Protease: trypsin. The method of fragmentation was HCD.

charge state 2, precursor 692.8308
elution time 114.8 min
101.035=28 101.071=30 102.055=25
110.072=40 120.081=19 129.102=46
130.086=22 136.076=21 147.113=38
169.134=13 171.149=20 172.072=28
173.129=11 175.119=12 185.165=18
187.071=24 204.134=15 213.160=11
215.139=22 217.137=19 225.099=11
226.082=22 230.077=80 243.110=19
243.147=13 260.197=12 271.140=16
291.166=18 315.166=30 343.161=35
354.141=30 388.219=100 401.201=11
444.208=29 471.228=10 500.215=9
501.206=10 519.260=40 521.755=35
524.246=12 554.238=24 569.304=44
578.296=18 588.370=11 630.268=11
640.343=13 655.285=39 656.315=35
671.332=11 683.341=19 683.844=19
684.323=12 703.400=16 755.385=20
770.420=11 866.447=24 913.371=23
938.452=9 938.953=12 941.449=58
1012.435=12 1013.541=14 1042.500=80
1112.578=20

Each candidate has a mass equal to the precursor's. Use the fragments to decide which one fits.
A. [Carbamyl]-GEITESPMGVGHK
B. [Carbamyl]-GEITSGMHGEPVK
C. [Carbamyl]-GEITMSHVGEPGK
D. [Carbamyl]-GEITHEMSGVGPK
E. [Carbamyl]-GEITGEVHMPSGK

E, i.e. [Carbamyl]-GEITGEVHMPSGK. How many b and y ions does each candidate match? 10 for A, 11 for B, 11 for C, 10 for D and 17 for E.

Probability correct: 99%
What each peak is: 101.035: b1, 102.055: immonium E, 110.072: immonium H, 129.102: y1-H2O, 130.086: y1-NH3, 147.113: y1, 187.071: int GE, 204.134: y2, 215.139: int IT, 230.077: b2, 291.166: y3, 315.166: a3, 343.161: b3, 388.219: y4, 401.201: int EITG, 444.208: b4, 471.228: y9++, 519.260: y5, 521.755: y10++, 578.296: y11++, 630.268: b6, 656.315: y6, 684.323: precursor-NH3++, 755.385: y7, 941.449: y9, 1042.500: y10